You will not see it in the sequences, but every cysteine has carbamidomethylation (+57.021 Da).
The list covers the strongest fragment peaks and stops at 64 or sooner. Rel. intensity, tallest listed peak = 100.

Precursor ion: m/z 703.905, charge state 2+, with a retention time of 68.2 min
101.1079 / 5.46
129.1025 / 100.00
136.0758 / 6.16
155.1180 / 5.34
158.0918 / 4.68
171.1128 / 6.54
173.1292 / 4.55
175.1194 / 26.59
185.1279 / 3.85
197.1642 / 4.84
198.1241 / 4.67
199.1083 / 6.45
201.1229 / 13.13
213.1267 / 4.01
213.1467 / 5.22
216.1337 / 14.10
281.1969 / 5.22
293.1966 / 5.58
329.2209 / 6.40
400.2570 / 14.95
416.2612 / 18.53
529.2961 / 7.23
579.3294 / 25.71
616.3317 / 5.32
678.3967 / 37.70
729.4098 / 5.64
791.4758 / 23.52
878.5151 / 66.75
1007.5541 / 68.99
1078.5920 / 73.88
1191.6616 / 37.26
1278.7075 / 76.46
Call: KSLAESIVYGALR
Certainty: 50%
Not ruled out: KSIAESIVYGALR 50%
What each peak is under the best match:
m/z 1278.7075: y12
m/z 1078.5920: y10
m/z 1007.5541: y9
m/z 878.5151: y8
m/z 678.3967: y6
m/z 1191.6616: y11
m/z 175.1194: y1
m/z 579.3294: y5
m/z 791.4758: y7
m/z 416.2612: y4
m/z 400.2570: b4
m/z 216.1337: b2
m/z 201.1229: int SL
m/z 529.2961: b5
m/z 199.1083: b2-NH3
m/z 329.2209: b3
m/z 136.0758: immonium Y
m/z 729.4098: b7
m/z 101.1079: a1
m/z 616.3317: b6
m/z 158.0918: y1-NH3
m/z 198.1241: b2-H2O
m/z 173.1292: int SL-CO
m/z 185.1279: int LA

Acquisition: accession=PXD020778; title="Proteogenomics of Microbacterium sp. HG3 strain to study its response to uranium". The sample originates from Microbacterium sp. Conditions of this sample: strain: HG3. The proteins underwent trypsin digestion. Analysis was carried out on Q Exactive HF.